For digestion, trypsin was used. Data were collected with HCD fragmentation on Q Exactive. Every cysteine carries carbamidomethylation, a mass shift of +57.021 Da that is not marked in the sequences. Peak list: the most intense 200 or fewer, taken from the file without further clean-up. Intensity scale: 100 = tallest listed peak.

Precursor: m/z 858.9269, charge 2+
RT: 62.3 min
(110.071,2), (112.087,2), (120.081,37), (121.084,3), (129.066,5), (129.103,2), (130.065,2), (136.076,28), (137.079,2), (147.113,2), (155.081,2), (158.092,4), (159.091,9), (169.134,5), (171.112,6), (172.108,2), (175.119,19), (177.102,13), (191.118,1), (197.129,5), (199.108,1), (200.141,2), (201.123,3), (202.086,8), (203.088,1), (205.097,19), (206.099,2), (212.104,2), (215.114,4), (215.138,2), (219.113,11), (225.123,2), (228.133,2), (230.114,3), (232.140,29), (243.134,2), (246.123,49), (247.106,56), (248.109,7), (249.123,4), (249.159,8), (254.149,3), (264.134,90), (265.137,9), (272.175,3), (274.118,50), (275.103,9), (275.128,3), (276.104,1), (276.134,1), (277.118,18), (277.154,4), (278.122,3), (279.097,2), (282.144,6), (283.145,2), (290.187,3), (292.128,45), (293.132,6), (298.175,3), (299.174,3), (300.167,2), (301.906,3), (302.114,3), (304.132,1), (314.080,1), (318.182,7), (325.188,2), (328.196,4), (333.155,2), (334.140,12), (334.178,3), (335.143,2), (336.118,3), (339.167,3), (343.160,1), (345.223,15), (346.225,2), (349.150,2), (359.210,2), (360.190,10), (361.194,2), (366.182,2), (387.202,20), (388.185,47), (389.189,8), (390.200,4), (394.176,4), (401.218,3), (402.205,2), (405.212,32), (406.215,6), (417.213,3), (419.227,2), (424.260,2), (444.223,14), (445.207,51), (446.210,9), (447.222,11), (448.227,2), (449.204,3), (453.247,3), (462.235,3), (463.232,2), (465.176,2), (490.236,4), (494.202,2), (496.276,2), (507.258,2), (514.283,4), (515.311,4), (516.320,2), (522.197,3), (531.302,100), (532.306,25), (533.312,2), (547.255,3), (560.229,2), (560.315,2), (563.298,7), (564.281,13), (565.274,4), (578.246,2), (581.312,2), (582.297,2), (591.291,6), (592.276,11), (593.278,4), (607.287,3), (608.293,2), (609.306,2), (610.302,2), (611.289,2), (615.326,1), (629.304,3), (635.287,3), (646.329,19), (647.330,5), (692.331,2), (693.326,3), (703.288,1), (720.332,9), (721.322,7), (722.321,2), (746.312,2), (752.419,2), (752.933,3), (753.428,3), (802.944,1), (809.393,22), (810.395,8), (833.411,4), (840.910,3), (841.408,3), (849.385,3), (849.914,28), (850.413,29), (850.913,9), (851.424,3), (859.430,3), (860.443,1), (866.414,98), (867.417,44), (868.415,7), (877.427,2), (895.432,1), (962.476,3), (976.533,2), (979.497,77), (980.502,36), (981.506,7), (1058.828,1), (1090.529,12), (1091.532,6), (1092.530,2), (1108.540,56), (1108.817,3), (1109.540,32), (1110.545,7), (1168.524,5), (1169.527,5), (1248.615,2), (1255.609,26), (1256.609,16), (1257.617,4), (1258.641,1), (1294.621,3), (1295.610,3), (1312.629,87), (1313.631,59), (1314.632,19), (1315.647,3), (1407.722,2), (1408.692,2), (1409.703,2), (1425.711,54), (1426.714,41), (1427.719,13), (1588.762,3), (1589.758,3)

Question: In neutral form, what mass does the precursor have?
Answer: From (m/z − 1.00728) × 2 we get 1715.839 Da.

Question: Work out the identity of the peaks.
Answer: 175.119 (y(1)); 232.140 (y(2)); 345.223 (y(3)); 531.302 (y(4)); 646.329 (y(5)); 809.393 (y(6)); 866.414 (y(7)); 979.497 (y(8)); 1108.540 (y(9)); 1255.609 (y(10)); 1312.629 (y(11)); 1425.711 (y(12)); 1588.762 (y(13)); 292.128 (b(2)); 405.212 (b(3)); 462.235 (b(4)); 609.306 (b(5)); 158.092 (y(1)-NH3); 215.114 (y(2)-NH3); 328.196 (y(3)-NH3); 629.304 (y(5)-NH3); 849.385 (y(7)-NH3); 962.476 (y(8)-NH3); 1090.529 (y(9)-H2O); 1294.621 (y(11)-H2O); 1408.692 (y(12)-NH3); 274.118 (b(2)-H2O); 275.103 (b(2)-NH3); 387.202 (b(3)-H2O); 388.185 (b(3)-NH3); 444.223 (b(4)-H2O); 445.207 (b(4)-NH3); 591.291 (b(5)-H2O); 592.276 (b(5)-NH3); 720.332 (b(6)-H2O); 721.322 (b(6)-NH3); 833.411 (b(7)-H2O); 1168.524 (b(10)-H2O); 264.134 (a(2)); 849.914 (parent-H2O++); 171.112 (LG internal); 177.102 (GF-CO internal); 205.097 (GF internal); 215.138 (EL-CO internal); 225.123 (EL-H2O internal); 243.134 (EL internal); 249.123 (FE-CO internal); 249.159 (YL-CO internal); 272.175 (WL-CO internal); 277.118 (FE internal); 277.154 (YL internal); 279.097 (YD internal); 300.167 (WL internal); 302.114 (DW internal); 318.182 (LGF internal); 334.140 (GFE internal); 334.178 (YLG internal); 336.118 (GYD internal); 390.200 (FEL internal); 447.222 (LGFE internal); 449.204 (LGYD internal); 465.176 (YDW internal); 522.197 (GYDW internal); 112.087 (immonium R-NH3); 120.081 (immonium F); 136.076 (immonium Y); 159.091 (immonium W); 121.084 (immonium F iso1); 137.079 (immonium Y iso1); 206.099 (GF internal iso1); 265.137 (a(2) iso1); 276.104 (b(2)-NH3 iso1); 278.122 (FE internal iso1); 293.132 (b(2) iso1); 335.143 (GFE internal iso1); 346.225 (y(3) iso1); 389.189 (b(3)-NH3 iso1); 406.215 (b(3) iso1); 446.210 (b(4)-NH3 iso1); 448.227 (LGFE internal iso1); 532.306 (y(4) iso1); 533.312 (y(4) iso2); 593.278 (b(5)-NH3 iso1); 647.330 (y(5) iso1); 722.321 (b(6)-NH3 iso1); 810.395 (y(6) iso1); 850.413 (parent-H2O++ iso1); 850.913 (parent-H2O++ iso2); 867.417 (y(7) iso1); 868.415 (y(7) iso2); 980.502 (y(8) iso1); 981.506 (y(8) iso2); 1091.532 (y(9)-H2O iso1); 1092.530 (y(9)-H2O iso2); 1109.540 (y(9) iso1); 1110.545 (y(9) iso2); 1169.527 (b(10)-H2O iso1); 1256.609 (y(10) iso1); 1257.617 (y(10) iso2); 1313.631 (y(11) iso1); 1314.632 (y(11) iso2); 1409.703 (y(12)-NH3 iso1); 1426.714 (y(12) iso1); 1427.719 (y(12) iso2); 1589.758 (y(13) iso1)

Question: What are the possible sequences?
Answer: QYLGFELGYDWLGR 99%